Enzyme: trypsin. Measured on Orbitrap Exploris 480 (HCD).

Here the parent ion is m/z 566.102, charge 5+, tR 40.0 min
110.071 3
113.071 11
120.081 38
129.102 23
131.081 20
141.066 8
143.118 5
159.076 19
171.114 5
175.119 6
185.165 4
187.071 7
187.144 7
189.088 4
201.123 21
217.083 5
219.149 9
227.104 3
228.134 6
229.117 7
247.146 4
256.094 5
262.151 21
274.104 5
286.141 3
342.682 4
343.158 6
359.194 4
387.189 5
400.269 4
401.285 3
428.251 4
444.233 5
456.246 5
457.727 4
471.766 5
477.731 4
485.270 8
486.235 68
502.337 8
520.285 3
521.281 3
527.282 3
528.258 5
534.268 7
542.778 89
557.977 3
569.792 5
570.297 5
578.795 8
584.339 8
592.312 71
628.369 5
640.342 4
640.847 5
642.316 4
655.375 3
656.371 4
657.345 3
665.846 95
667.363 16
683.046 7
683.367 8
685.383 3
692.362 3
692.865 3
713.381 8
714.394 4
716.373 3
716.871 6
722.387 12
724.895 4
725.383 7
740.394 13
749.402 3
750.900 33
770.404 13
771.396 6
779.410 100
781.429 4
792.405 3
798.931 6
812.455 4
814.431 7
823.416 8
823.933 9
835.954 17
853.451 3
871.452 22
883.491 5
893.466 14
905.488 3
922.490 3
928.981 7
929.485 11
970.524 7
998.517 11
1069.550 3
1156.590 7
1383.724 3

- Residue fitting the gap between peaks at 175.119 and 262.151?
  The step is 87.032; serine (S) has residue mass 87.032 and matches it.

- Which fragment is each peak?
  175.12 [y1 +R] | 262.15 [y2 +S] | 528.26 [y4 +HE] | 342.68 [y5^2 +R] | 457.73 [y7^2 +TE] | 486.24 [y8^2 +G] | 542.78 [y9^2 +L] | 592.31 [y10^2 +V] | 665.85 [y11^2 +F] | 444.23 [y11^3] | 722.39 [y12^2 +L] | 750.90 [y13^2 +G] | 779.41 [y14^2 +G] | 835.95 [y15^2 +L] | 893.47 [y16^2 +D] | 928.98 [y17^2 +A] | 771.40 [y22^3] | 159.08 [b2 +GT] | 274.10 [b3 +D] | 387.19 [b4 +I] | 628.37 [b6 +KL] | 685.38 [b7 +G] | 814.43 [b8 +E] | 871.45 [b9 +G] | 970.52 [b10 +V] | 521.28 [b11^2 +A] | 1156.59 [b12 +D] | 578.80 [b12^2] | 1383.72 [b15 +LGG] | 692.36 [b15^2] | 477.73 [y8-NH3^2] | 534.27 [y9-NH3^2] | 657.35 [y11-NH3^2] | 713.38 [y12-H2O^2] | 770.40 [y14-H2O^2] | 998.52 [y19-NH3^2] | 141.07 [b2-H2O] | 256.09 [b3-H2O] | 853.45 [b9-H2O] | 569.79 [b12-H2O^2] | 740.39 [b16-NH3^2] | 131.08 [a2] | 359.19 [a4] | 143.12 [int. LG-CO] | 171.11 [int. LG] | 187.07 [int. GE] | 189.09 [int. TD-CO] | 201.12 [int. DI-CO] | 217.08 [int. TD] | 219.15 [int. FV-CO] | 228.13 [int. GVA] | 229.12 [int. DI] | 247.15 [int. FV] | 286.14 [int. EGV] | 428.25 [int. KLGE] | 110.07 [immonium H] | 120.08 [immonium F] | 570.30 [b12-H2O^2 iso1] | 692.87 [b15^2 iso1] | 929.49 [y17^2 iso1]

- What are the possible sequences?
  * GTDIKLGEGVADLGGLFVLGTERHESR (0.99)

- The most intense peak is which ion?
  It is y14^2 at m/z 779.410: the last 14 residues (GGLFVLGTERHESR), charge 2+.

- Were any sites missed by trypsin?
  Missed cleavages: 2; C-terminal to K5 and R23.